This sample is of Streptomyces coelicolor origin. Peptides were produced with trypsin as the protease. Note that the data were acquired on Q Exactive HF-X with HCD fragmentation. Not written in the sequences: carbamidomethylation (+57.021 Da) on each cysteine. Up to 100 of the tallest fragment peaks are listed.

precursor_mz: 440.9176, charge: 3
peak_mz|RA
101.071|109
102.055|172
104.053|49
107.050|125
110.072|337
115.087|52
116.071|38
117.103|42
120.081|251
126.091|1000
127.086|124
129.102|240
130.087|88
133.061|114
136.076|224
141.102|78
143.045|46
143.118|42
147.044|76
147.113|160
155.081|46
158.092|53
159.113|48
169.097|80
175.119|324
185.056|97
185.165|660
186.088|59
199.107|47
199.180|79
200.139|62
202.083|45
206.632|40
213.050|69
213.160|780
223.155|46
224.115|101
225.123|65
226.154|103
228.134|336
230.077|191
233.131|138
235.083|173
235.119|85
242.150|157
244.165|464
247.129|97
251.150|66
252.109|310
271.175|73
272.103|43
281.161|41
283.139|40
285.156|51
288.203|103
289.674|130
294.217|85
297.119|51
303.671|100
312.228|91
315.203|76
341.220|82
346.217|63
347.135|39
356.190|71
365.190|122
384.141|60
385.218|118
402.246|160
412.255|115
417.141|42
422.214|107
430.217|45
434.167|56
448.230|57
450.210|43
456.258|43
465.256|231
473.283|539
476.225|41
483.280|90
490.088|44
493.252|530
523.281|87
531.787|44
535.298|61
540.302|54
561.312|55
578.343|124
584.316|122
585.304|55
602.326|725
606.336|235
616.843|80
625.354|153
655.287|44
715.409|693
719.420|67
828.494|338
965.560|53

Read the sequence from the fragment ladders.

The neutral mass calculated from the precursor m/z 440.9176 and charge 3+ is 1319.731 Da.

y ions: C-terminus first, starting mass water plus a proton (19.018):
y1 175.119: +156.101 = R
y2 288.203: +113.084 = L/I
y3 402.246: +114.043 = N
y4 473.283: +71.037 = A
y5 602.326: +129.043 = E
y6 715.409: +113.083 = L/I
y7 828.494: +113.085 = L/I
y8 965.560: +137.066 = H
Delta (MH+ - last y): 355.18 = an unresolved gap

Here is the b series, read from the N-terminus and starting from a proton (1.007):
b2 242.150: +241.143 = a gap, perhaps L/I + Q
b3 356.190: +114.040 = N
b4 493.252: +137.062 = H
b5 606.336: +113.084 = L/I
b6 719.420: +113.084 = L/I

Sequence with mass gaps: [241.143 Da]NHLLEANLR. Leu and Ile weigh the same, so both are written L.

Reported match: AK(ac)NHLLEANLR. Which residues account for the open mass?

AK(ac) accounts for the 241.143 gap (calc. 241.143).
Its calculated mass is 1319.731 Da, and the precursor gives 1319.731.

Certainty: 99%
Peaks accounted for: 102.055 -> imm(E); 110.072 -> imm(H); 126.091 -> imm(K(ac)-NH3); 143.118 -> imm(K(ac)); 158.092 -> y1-NH3; 175.119 -> y1; 225.123 -> b2-NH3; 242.150 -> b2; 247.129 -> b4^2+; 271.175 -> y2-NH3; 288.203 -> y2; 303.671 -> b5^2+; 356.190 -> b3; 365.190 -> int. NHL; 385.218 -> y3-NH3; 402.246 -> y3; 422.214 -> int. K(ac)NH; 456.258 -> y4-NH3; 465.256 -> a4; 473.283 -> y4; 476.225 -> b4-NH3; 483.280 -> y8^2+; 493.252 -> b4; 531.787 -> y9-NH3^2+; 535.298 -> int. K(ac)NHL; 540.302 -> y9^2+; 578.343 -> a5; 584.316 -> y5-H2O; 585.304 -> y5-NH3; 602.326 -> y5; 606.336 -> b5; 616.843 -> y10-NH3^2+; 625.354 -> y10^2+; 715.409 -> y6; 719.420 -> b6; 828.494 -> y7; 965.560 -> y8